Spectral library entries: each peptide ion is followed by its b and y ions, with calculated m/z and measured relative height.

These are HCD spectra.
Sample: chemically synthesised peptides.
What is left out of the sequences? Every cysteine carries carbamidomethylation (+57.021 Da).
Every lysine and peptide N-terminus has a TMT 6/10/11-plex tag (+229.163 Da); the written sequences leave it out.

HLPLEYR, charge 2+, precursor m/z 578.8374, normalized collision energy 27
175.12 542 y1
338.18 999 y2
339.18 117 y5^2
345.73 64 b4^2
367.23 659 b1
410.25 96 b5^2
480.31 861 b2
580.31 21 y4
677.36 542 y5
690.45 128 b4
790.45 383 y6
819.49 457 b5
982.56 85 b6

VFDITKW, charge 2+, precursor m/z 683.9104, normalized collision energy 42
329.24 470 b1
476.31 160 b2
562.36 200 y2
581.87 40 b6^2
591.33 999 b3
663.40 220 y3
704.42 190 b4
776.49 200 y4
805.47 110 b5
891.51 80 y5
1038.58 120 y6

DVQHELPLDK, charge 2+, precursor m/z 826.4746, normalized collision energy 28
345.20 220 b1
376.28 899 y1
444.27 240 b2
491.30 140 y2
540.82 50 y7^2
572.32 360 b3
654.38 70 y9^2
701.44 999 y4
709.38 260 b4
814.52 440 y5
838.43 639 b5
943.57 210 y6
951.51 639 b6
1080.63 230 y7
1161.65 30 b8
1208.68 70 y8
1276.67 460 b9
1307.75 100 y9

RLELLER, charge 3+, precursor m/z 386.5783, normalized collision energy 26
175.12 839 y1
193.64 210 b1^2
209.13 40 y3^2
250.18 30 b2^2
265.67 30 y4^2
304.16 300 y2
314.70 480 b3^2
371.24 290 b4^2
417.25 809 y3
427.79 509 b5^2
492.31 999 b6^2
530.33 579 y4
628.40 30 b3
659.37 120 y5
741.48 60 b4
772.46 110 y6
854.57 20 b5